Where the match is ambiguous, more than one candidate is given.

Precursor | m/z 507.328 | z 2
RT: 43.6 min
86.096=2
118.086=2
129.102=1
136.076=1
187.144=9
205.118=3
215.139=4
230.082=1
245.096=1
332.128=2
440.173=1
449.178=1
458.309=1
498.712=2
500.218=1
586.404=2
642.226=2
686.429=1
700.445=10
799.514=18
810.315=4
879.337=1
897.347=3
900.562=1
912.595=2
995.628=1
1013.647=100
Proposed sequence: TLVNKRIGL, 0.99
Calculated mass: 1012.6393 Da
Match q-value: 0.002
Source protein: Dolichyl-diphosphooligosaccharide--protein glycosyltransferase subunit 1 (RPN1, P04843)
Residues: 484-492
Taxon: Homo sapiens
Precursor neutral mass: 1012.641 Da
Explained peaks: Imm-L/I 86.096, a(2)+ 187.144, b(2)+ 215.139, y(4)+ 458.309, y(5)+ 586.404, y(6)+ 700.445, y(7)+ 799.514, y(8)+ 912.595, p+ 1013.647

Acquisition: The sample derives from Homo sapiens. Recorded for this sample: run type: fraction series; strain: SK-N-MC expressing HLA-A*02:01; material: cells; health: Ewing sarcoma; treatment: untreated; extract: HLA class I peptides (bb7.2 immunoprecipitation); fraction: 9. Proteolytic digestion was not part of the sample preparation. Spectrometer: Orbitrap Fusion.